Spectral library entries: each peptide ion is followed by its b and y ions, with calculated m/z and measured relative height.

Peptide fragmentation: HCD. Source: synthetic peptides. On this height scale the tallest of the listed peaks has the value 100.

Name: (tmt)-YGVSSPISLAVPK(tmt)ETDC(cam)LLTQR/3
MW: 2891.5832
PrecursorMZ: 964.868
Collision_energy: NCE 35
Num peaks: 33
175.119 30 y1
303.178 4 y2
393.234 19 b1
404.225 9 y3
450.255 24 b2
517.309 4 y4
549.323 34 b3
630.393 4 y5
636.355 28 b4
723.387 76 b5
790.424 63 y6
795.430 100 y11^2
844.964 19 y12^2
880.482 10 y13^2
933.524 44 b7
937.024 5 y14^2
980.540 8 y15^2
994.577 3 b15^2
1006.499 14 y8
1020.556 33 b8
1052.091 19 b16^2
1085.609 11 y17^2
1129.125 5 y18^2
1133.640 20 b9
1135.541 11 y9
1172.641 10 y19^2
1188.648 8 b18^2
1204.677 42 b10
1250.686 9 y21^2
1303.746 29 b11
1359.743 8 b21^2
1589.852 61 y11
1688.920 6 y12

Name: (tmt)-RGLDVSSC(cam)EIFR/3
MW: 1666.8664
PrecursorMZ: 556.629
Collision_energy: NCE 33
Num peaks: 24
175.119 15 y1
193.639 1 b1^2
222.150 2 b2^2
278.692 1 b3^2
322.187 6 y2
336.206 100 b4^2
362.676 3 y5^2
385.740 5 b5^2
406.192 1 y6^2
429.256 7 b6^2
435.271 10 y3
472.772 4 b7^2
552.787 7 b8^2
564.314 8 y4
617.308 46 b9^2
671.404 5 b4
673.850 13 b10^2
724.345 11 y5
747.385 5 b11^2
770.472 1 b5
811.377 14 y6
898.409 20 y7
997.477 34 y8
1233.609 3 b9

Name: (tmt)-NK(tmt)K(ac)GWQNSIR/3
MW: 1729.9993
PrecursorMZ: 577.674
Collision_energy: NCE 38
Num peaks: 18
175.119 100 y1
288.203 9 y2
344.213 19 b1
351.239 14 b2^2
375.235 20 y3
436.292 21 b3^2
464.803 30 b4^2
489.278 12 y4
557.842 27 b5^2
617.337 8 y5
621.872 44 b6^2
678.893 62 b7^2
694.404 25 y9^2
722.409 53 b8^2
778.951 33 b9^2
803.416 9 y6
860.437 24 y7
1030.543 9 y8

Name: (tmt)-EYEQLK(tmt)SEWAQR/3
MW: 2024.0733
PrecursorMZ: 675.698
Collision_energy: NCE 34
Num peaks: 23
175.119 94 y1
303.178 9 y2
359.213 46 b1
374.215 12 y3
522.276 17 b2
560.294 50 y4
567.317 15 y7^2
623.859 14 y8^2
625.363 50 b6^2
651.319 36 b3
668.879 26 b7^2
687.888 36 y9^2
689.337 8 y5
733.401 100 b8^2
752.409 11 y10^2
776.369 20 y6
779.377 17 b4
826.440 34 b9^2
833.941 30 y11^2
861.959 29 b10^2
892.461 8 b5
925.988 39 b11^2
1133.626 3 y7

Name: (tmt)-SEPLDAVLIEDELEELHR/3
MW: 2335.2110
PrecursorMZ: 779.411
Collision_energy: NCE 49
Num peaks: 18
175.119 23 y1
312.178 5 y2
317.202 13 b1
425.262 7 y3
446.245 61 b2
543.298 17 b3
554.305 6 y4
656.382 11 b4
683.347 3 y5
771.409 100 b5
796.431 4 y6
842.446 34 b6
925.474 4 y7
941.514 8 b7
1040.501 2 y8
1054.598 1 b8
1169.543 3 y9
1282.627 1 y10

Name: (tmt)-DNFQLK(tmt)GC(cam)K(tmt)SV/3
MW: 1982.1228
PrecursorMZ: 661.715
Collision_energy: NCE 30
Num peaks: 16
345.197 100 b1
459.240 32 b2
562.376 14 y3
568.847 41 y6^2
602.858 64 b6^2
606.308 18 b3
625.389 32 y7^2
631.369 32 b7^2
689.418 18 y8^2
711.384 9 b8^2
722.407 9 y4
734.367 23 b4
762.952 14 y9^2
779.428 36 y5
819.974 36 y10^2
847.451 9 b5